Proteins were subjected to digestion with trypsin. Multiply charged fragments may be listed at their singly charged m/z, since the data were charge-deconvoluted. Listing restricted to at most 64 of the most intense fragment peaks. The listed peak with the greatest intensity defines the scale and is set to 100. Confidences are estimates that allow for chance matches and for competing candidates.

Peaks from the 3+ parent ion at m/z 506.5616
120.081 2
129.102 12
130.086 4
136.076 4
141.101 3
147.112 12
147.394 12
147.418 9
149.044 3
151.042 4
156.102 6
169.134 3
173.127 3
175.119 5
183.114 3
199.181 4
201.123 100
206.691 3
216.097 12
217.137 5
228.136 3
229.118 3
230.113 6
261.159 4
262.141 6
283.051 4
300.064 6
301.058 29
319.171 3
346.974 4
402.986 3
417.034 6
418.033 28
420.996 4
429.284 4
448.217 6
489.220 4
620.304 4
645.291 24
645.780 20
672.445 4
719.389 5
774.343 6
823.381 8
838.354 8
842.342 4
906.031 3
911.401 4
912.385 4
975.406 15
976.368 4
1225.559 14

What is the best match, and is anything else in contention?
#1 DITNVHNM[Oxidation]EWDK | confident

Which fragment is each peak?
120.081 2 unassigned
129.102 12 y(1)-H2O
130.086 4 y(1)-NH3
136.076 4 unassigned
141.101 3 unassigned
147.112 12 y(1)
147.394 12 unassigned
147.418 9 unassigned
149.044 3 unassigned
151.042 4 unassigned
156.102 6 unassigned
169.134 3 unassigned
173.127 3 unassigned
175.119 5 unassigned
183.114 3 unassigned
199.181 4 unassigned
201.123 100 a(2)
206.691 3 unassigned
216.097 12 y(3)-NH3^2
217.137 5 unassigned
228.136 3 unassigned
229.118 3 b(2)
230.113 6 unassigned
261.159 4 unassigned
262.141 6 y(2)
283.051 4 unassigned
300.064 6 unassigned
301.058 29 unassigned
319.171 3 unassigned
346.974 4 unassigned
402.986 3 unassigned
417.034 6 unassigned
418.033 28 unassigned
420.996 4 unassigned
429.284 4 unassigned
448.217 6 y(3)
489.220 4 unassigned
620.304 4 unassigned
645.291 24 y(10)^2
645.780 20 unassigned
672.445 4 unassigned
719.389 5 unassigned
774.343 6 y(6)-CH4SO
823.381 8 unassigned
838.354 8 y(6)
842.342 4 unassigned
906.031 3 unassigned
911.401 4 y(7)-CH4SO
912.385 4 unassigned
975.406 15 y(7)
976.368 4 unassigned
1225.559 14 y(10)-CH4SO

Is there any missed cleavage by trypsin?
Missed sites: 0.